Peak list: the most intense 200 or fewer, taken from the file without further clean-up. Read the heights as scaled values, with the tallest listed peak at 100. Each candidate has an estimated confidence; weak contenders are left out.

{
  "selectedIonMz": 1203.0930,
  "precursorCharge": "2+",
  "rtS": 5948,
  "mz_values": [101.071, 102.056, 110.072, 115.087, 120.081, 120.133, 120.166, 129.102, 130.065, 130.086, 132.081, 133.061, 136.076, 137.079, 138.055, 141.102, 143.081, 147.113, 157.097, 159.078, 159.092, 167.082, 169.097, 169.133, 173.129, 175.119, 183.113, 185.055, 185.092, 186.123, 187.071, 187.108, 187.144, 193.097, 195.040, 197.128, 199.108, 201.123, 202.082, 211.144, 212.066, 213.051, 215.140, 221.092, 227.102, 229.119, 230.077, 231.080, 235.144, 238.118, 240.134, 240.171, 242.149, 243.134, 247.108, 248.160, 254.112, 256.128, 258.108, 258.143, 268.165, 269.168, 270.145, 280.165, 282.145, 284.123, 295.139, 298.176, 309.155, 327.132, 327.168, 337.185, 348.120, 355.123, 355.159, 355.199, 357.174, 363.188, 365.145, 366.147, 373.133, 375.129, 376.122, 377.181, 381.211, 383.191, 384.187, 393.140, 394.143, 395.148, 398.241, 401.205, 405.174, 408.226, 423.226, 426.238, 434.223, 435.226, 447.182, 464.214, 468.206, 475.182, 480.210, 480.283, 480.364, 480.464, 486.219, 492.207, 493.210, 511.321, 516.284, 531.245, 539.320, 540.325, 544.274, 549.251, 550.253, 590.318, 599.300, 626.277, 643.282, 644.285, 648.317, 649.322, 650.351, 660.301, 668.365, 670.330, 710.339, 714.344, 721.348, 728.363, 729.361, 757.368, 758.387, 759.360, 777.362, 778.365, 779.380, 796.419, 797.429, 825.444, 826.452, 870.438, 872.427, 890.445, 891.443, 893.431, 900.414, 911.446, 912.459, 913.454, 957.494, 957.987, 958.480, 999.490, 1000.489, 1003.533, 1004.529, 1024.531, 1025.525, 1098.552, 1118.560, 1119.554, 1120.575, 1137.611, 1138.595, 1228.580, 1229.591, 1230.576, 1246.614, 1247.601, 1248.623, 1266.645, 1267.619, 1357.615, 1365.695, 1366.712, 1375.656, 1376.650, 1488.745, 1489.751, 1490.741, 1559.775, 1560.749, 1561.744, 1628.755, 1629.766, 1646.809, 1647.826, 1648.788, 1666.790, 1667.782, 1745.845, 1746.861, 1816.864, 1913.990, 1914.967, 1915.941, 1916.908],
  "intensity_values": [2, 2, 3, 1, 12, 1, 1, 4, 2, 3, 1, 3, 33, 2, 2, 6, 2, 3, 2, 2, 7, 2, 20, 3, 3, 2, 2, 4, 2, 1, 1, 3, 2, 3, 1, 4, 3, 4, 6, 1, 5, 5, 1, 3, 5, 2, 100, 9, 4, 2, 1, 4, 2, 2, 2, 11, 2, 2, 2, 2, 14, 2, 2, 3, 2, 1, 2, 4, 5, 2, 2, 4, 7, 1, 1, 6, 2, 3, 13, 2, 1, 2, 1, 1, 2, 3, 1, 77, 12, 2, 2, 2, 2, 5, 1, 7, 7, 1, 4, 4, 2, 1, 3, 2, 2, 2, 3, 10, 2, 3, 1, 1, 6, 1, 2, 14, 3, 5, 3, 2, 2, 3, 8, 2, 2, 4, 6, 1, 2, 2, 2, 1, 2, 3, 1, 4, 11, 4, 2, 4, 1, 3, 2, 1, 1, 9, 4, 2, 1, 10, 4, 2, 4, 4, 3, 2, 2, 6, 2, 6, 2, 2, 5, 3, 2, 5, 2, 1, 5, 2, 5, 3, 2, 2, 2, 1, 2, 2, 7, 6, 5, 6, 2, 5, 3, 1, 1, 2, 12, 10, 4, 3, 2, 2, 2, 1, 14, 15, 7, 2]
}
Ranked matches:
1. DNYVPAVSALEQDIIEVDADTK (confident, 99%)
Modifications: none | Elemental formula: C104H165N25O40 | Monoisotopic mass: 2404.1646 Da | Precursor error: +2.9 ppm | Intensity explained: 64% | Cleavages seen: 19 of 21 | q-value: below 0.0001 | Protein: Small ribosomal subunit protein eS17 (RpS17, P17704) | Measured neutral mass: 2404.171 Da
Labelled peaks: 147.113 = y1+, 248.160 = y2+, 363.188 = y3+, 434.223 = y4+, 549.251 = y5+, 648.317 = y6+, 777.362 = y7+, 890.445 = y8+, 1003.533 = y9+, 1118.560 = y10+, 1246.614 = y11+, 1375.656 = y12+, 1488.745 = y13+, 1559.775 = y14+, 1646.809 = y15+, 1913.990 = y18+, 957.494 = y18++, 230.077 = b2+, 393.140 = b3+, 492.207 = b4+, 660.301 = b6+, 759.360 = b7+, 129.102 = y1-H2O+, 130.086 = y1-NH3+, 531.245 = y5-H2O+, 872.427 = y8-H2O+, 1229.591 = y11-NH3+, 1629.766 = y15-NH3+, 212.066 = b2-H2O+, 213.051 = b2-NH3+, 375.129 = b3-H2O+, 475.182 = b4-NH3+, 900.414 = b9-NH3+, 202.082 = a2+, 365.145 = a3+, 464.214 = a4+, 141.102 = internal PA-CO, 159.078 = internal SA, 169.097 = internal PA, 169.133 = internal VP-CO, 187.071 = internal DA, 187.108 = internal VS, 197.128 = internal VP, 201.123 = internal DI-CO, 215.140 = internal LE-CO, 229.119 = internal DI, 240.134 = internal AVS-H2O, 243.134 = internal LE, 258.108 = internal EQ, 258.143 = internal AVS, 268.165 = internal VPA, 355.123 = internal EQD-H2O, 355.199 = internal PAVS, 357.174 = internal QDI, 373.133 = internal EQD, 377.181 = internal NYV, 401.205 = internal SALE, 486.219 = internal LEQD, 539.320 = internal PAVSAL, 101.071 = immonium Q, 102.056 = immonium E, 136.076 = immonium Y, 137.079 = immonium Y isotope, 231.080 = b2+ isotope, 269.168 = internal VPA isotope, 366.147 = a3+ isotope, 394.143 = b3+ isotope, 395.148 = b3+ 2nd isotope, 435.226 = y4+ isotope, 493.210 = b4+ isotope, 540.325 = internal PAVSAL isotope, 550.253 = y5+ isotope, 649.322 = y6+ isotope, 778.365 = y7+ isotope, 891.443 = y8+ isotope, 957.987 = y18++ isotope, 1004.529 = y9+ isotope, 1119.554 = y10+ isotope, 1376.650 = y12+ isotope, 1489.751 = y13+ isotope, 1647.826 = y15+ isotope

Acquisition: The sample material stems from Drosophila melanogaster. The digesting enzyme was trypsin. Run on Q Exactive, fragmented with HCD.